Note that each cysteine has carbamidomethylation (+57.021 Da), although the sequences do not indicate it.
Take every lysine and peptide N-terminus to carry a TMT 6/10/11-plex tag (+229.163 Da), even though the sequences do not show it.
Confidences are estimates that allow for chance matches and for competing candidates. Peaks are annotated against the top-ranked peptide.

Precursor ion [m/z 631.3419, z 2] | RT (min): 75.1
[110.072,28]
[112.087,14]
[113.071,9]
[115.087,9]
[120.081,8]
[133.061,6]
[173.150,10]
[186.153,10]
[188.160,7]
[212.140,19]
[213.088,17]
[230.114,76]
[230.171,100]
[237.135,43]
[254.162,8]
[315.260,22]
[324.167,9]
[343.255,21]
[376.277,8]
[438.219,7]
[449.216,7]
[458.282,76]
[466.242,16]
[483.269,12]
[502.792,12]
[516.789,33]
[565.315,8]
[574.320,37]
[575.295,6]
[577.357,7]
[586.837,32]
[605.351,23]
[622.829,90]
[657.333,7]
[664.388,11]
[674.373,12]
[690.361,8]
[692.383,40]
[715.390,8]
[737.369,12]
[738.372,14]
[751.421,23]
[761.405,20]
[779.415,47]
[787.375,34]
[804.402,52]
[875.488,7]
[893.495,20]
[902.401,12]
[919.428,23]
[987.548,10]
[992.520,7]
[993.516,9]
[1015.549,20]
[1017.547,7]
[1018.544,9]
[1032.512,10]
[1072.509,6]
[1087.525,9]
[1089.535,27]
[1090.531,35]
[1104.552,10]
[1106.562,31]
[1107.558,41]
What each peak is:
y1 +N 133.061
y2 +P 230.114
y4 +PR 483.269
y6 +SS 657.333
y7 +F 804.402
y8 +D 919.428
b1 +L 343.255
b2 +D 458.282
b3 +F 605.351
b4 +S 692.383
b5 +S 779.415
b7^2 +PR 516.789
b8^2 +P 565.315
y2-NH3 213.088
y4-NH3 466.242
y7-NH3 787.375
y8-NH3 902.401
b4-H2O 674.373
b5-H2O 761.405
b7-NH3 1015.549
a1 315.260
a3 577.357
a4 664.388
a5 751.421
precursor-NH3^2 622.829
internal PR 254.162
immonium R-NH3 112.087
immonium F 120.081
cleaved tag 230.171
Rank 1: LDFSSPRPN
Chance of being right: 99%
Lower-ranked matches: none
Modifications: only the fixed ones
Monoisotopic mass: 1260.6665 Da
Cleavages seen: 7 of 8
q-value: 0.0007
From protein: Nuclear localization sequence-binding protein (NSR1, P27476)
Location: 340-348
Protein's organism: Saccharomyces cerevisiae
Peptide ends: one end was not made by the enzyme
Residues whose order the peaks leave open: P6-R7

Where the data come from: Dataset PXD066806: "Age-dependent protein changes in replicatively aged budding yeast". The sample is from Saccharomyces cerevisiae. The sample: strain: BY4743 (diploid); material: isolated nuclei. The digest was prepared with trypsin. The mass spectrometer was Q Exactive.